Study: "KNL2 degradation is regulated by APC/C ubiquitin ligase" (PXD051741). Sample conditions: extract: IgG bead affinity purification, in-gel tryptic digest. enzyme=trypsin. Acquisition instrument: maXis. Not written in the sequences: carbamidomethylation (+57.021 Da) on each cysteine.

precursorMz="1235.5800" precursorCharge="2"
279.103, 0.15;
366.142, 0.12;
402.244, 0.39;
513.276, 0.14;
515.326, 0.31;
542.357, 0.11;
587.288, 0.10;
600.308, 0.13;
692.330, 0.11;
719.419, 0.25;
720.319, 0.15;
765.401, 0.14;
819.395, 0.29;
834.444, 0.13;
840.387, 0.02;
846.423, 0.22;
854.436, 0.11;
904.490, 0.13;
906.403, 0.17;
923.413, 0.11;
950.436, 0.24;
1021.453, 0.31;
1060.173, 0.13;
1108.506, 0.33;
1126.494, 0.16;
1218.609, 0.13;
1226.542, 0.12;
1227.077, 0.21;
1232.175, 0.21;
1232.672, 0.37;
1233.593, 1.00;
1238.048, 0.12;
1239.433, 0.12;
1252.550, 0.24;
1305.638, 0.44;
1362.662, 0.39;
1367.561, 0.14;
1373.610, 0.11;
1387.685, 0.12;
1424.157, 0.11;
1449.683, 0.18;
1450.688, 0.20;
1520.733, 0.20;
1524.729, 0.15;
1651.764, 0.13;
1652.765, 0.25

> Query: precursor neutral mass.
2469.145 Da; that is (m/z − 1.00728) times 2.

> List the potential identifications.
TDFQDIVMASGSDPTADGFIGGIR
Confidence: 0.99
Alternative assignments: none in contention

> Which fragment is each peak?
y4: 402.244
y5: 515.326
y7: 719.419
b6: 720.319
b7: 819.395
y8: 834.444
b8: 950.436
b9: 1021.453
b10: 1108.506
y12: 1218.609
precursor-NH3^2: 1227.077
b12: 1252.550
y13: 1305.638
y14: 1362.662
b13: 1367.561
y15: 1449.683
y15 M+1: 1450.688
y16: 1520.733
y17: 1651.764
y17 M+1: 1652.765

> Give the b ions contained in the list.
b6, b7, b8, b9, b10, b12 and b13.

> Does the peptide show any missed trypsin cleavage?
It has none.